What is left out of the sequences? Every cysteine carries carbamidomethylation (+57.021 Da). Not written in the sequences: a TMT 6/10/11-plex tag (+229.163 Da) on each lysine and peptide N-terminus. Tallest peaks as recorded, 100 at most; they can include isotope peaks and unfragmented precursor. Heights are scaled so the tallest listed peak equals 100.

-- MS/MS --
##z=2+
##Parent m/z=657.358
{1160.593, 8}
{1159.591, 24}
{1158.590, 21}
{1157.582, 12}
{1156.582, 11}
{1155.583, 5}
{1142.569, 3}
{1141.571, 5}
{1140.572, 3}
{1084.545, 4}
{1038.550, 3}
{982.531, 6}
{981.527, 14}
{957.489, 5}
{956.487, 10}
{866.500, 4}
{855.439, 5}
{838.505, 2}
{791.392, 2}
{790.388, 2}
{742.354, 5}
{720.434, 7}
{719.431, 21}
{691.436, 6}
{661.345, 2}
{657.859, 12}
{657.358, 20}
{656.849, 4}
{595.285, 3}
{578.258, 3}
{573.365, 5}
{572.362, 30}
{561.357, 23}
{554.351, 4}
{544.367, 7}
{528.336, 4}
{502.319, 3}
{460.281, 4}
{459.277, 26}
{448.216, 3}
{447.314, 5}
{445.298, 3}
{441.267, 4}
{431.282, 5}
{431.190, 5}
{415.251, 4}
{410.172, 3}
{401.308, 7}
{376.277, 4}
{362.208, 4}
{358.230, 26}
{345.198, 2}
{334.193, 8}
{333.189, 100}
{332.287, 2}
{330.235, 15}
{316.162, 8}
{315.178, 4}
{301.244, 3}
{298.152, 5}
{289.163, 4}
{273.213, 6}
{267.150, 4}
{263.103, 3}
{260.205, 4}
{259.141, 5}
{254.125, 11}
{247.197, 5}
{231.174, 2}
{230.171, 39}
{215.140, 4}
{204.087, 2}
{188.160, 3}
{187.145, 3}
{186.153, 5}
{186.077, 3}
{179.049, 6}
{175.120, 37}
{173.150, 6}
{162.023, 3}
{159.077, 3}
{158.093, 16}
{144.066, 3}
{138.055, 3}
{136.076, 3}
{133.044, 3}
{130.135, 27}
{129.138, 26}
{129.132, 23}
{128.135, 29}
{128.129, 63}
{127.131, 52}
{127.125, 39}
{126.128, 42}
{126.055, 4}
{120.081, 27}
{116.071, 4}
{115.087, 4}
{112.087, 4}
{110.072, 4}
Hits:
1. QTLFFN(+0.98)GTR [0.99]
Modifications: deamidation on N6; Elemental formula: C57[13C]4H93N14[15N]O17; Bonds covered: 8 of 8; Protein's organism: Mus musculus; Precursor neutral mass: 1312.701 Da
Assigned peaks: 112.087 is imm(R-17), 120.081 is imm(F), 126.128 is reporter ion, 127.125 is reporter ion, 127.131 is reporter ion, 128.129 is reporter ion, 128.135 is reporter ion, 129.132 is reporter ion, 129.138 is reporter ion, 130.135 is reporter ion, 158.093 is y1-17, 159.077 is int. GT, 175.120 is y1, 187.145 is int. TL-28, 215.140 is int. TL, 230.171 is tag ion, 231.174 is tag ion isotope, 259.141 is y2-17, 263.103 is int. FN(+0.98), 315.178 is y3-18, 316.162 is y3-17, 330.235 is a1, 333.189 is y3, 334.193 is y3 isotope, 358.230 is b1, 362.208 is int. TLF, 410.172 is int. FFN(+0.98), 431.190 is y4-17, 431.282 is a2, 441.267 is b2-18, 448.216 is y4, 459.277 is b2, 460.281 is b2 isotope, 544.367 is a3, 554.351 is b3-18, 572.362 is b3, 573.365 is b3 isotope, 578.258 is y5-17, 595.285 is y5, 657.358 is precursor^2+, 657.859 is precursor^2+ isotope, 691.436 is a4, 719.431 is b4, 720.434 is b4 isotope, 742.354 is y6, 838.505 is a5, 855.439 is y7, 866.500 is b5, 956.487 is y8, 957.489 is y8 isotope, 981.527 is b6, 982.531 is b6 isotope, 1038.550 is b7

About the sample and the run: The analysed material came from Mus musculus. Islet proteins digested, TMT labeled, sequential TiO2 enrichment of phosphopeptides and formerly sialylated N-linked glycopeptides; LC-MS/MS on Orbitrap Fusion Lumos and Q Exactive HF. Sample details: strain: C57BL/6J; material: pancreatic islets.